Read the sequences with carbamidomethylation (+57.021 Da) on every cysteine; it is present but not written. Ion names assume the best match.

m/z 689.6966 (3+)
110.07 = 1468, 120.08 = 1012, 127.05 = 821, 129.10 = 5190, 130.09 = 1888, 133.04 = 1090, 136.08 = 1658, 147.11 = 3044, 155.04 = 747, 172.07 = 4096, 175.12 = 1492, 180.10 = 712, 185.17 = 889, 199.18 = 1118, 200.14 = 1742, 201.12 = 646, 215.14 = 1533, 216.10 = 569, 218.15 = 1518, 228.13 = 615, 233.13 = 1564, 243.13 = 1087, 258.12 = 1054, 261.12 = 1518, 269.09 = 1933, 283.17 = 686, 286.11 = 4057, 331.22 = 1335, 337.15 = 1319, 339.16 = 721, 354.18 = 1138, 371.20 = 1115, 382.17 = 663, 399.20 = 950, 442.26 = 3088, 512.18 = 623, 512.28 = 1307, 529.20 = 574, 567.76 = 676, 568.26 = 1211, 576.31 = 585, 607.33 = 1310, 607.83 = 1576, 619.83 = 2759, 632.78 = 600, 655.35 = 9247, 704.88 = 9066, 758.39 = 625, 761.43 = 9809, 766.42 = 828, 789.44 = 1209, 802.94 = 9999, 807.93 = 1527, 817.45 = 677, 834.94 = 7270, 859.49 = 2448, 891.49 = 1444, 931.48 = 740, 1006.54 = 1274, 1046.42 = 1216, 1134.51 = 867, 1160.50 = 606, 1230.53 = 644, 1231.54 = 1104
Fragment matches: 175.12 y1; 512.28 y9^2+; 576.31 y10^2+; 619.83 y11^2+; 655.35 y12^2+; 704.88 y13^2+; 761.43 y14^2+; 834.94 y15^2+; 891.49 y16^2+; 172.07 b2; 286.11 b3; 399.20 b4; 758.39 b7; 1006.54 y9-NH3; 802.94 y15-CH4SO^2+; 859.49 y16-CH4SO^2+; 155.04 b2-NH3; 269.09 b3-NH3; 382.17 b4-NH3; 529.20 b5-NH3; 258.12 a3; 371.20 a4; 200.14 int NI-CO; 216.10 int SQ; 228.13 int NI; 261.12 int IM[Oxidation]
Possible identities:
1. GNNIM[Oxidation]LVASQPALQGPERR | near certain
Modified residues: oxidation on M5
Matched intensity: 61%
Species: Homo sapiens

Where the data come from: The specimen is from Homo sapiens. Experimental condition: material: urine; clinical group: healthy; extract: protein fraction (ultrafiltration retentate, digested); fraction: fraction 6; method: LC-MS/MS, Q Exactive. The spectra were recorded with HCD fragmentation.